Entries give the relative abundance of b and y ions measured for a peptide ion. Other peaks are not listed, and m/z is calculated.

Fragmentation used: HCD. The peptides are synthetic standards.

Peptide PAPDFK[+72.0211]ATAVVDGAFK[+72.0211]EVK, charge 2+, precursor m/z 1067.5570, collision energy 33
(147.11; 347) [y1+];(169.10; 356) [b2+];(246.18; 285) [y2+];(375.22; 169) [y3+];(381.18; 304) [b4+];(528.25; 140) [b5+];(575.34; 432) [y4+];(722.41; 347) [y5+];(728.36; 346) [b6+];(799.40; 172) [b7+]
(850.47; 762) [y7+];(965.49; 621) [y8+];(983.51; 166) [y17++];(1064.56; 740) [y9+];(1070.55; 165) [b10+];(1163.63; 380) [y10+];(1234.67; 470) [y11+];(1335.72; 641) [y12+];(1406.75; 999) [y13+];(1606.87; 154) [y14+]

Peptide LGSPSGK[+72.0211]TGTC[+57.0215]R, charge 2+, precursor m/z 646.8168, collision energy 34
(171.11; 999) [b2+];(175.12; 453) [y1+];(258.14; 572) [b3+];(355.20; 74) [b4+];(426.21; 43) [y7++];(442.23; 341) [b5+];(493.22; 196) [y4+];(499.25; 37) [b6+];(561.76; 43) [y10++];(590.27; 598) [y11++]
(699.37; 40) [b7+];(800.41; 31) [b8+];(851.40; 577) [y7+];(1179.54; 260) [y11+]

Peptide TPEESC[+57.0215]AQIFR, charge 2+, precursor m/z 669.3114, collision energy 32
(175.12; 840) [y1+];(199.11; 750) [b2+];(322.19; 545) [y2+];(328.15; 411) [b3+];(435.27; 230) [y3+];(457.19; 327) [b4+];(544.22; 119) [b5+];(563.33; 248) [y4+];(618.79; 697) [y10++];(634.37; 235) [y5+]
(794.40; 131) [y6+];(881.43; 999) [y7+];(1010.47; 976) [y8+];(1139.52; 648) [y9+];(1236.57; 9) [y10+]

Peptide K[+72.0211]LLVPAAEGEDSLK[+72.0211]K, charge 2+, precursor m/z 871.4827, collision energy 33
(147.11; 128) [y1+];(314.21; 540) [b2+];(347.23; 61) [y2+];(427.29; 823) [b3+];(526.36; 63) [b4+];(547.34; 58) [y4+];(608.81; 62) [y11++];(662.37; 73) [y5+];(848.44; 85) [y7+];(977.48; 50) [y8+]
(1048.52; 56) [y9+];(1119.55; 63) [y10+];(1216.61; 999) [y11+];(1315.67; 121) [y12+];(1428.76; 104) [y13+]